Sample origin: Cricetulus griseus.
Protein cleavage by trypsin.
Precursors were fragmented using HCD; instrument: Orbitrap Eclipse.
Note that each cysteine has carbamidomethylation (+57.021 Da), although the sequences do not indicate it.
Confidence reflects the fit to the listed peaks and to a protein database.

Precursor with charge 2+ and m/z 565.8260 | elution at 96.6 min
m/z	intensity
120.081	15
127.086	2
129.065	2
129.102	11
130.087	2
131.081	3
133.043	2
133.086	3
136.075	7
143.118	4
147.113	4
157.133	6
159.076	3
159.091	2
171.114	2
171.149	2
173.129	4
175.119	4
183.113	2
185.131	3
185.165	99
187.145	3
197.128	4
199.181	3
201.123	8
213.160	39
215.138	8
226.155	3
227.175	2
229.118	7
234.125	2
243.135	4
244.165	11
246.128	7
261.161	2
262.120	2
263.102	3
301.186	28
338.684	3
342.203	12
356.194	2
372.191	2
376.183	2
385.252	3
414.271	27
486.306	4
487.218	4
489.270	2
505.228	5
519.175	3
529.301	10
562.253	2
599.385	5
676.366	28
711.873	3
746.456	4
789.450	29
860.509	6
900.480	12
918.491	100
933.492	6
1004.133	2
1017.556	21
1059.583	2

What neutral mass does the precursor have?
Using (m/z − 1.00728) × 2, the mass is 1129.637 Da.

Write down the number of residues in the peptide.
Number of residues: 10.

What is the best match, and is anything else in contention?
IVEIFDIGPK - firm

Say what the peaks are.
120.081 immonium F | 129.102 y1-H2O+ | 130.087 y1-NH3+ | 143.118 int. IG-CO | 147.113 y1+ | 171.114 int. IG | 185.165 a2+ | 201.123 int. VE-CO | 213.160 b2+ | 215.138 int. EI-CO | 226.155 y2-H2O+ | 229.118 int. VE | 243.135 int. EI | 244.165 y2+ | 261.161 int. IF | 263.102 int. FD | 301.186 y3+ | 338.684 y6++ | 342.203 b3+ | 414.271 y4+ | 489.270 int. VEIF | 505.228 int. EIFD | 529.301 y5+ | 676.366 y6+ | 789.450 y7+ | 900.480 y8-H2O+ | 918.491 y8+ | 1017.556 y9+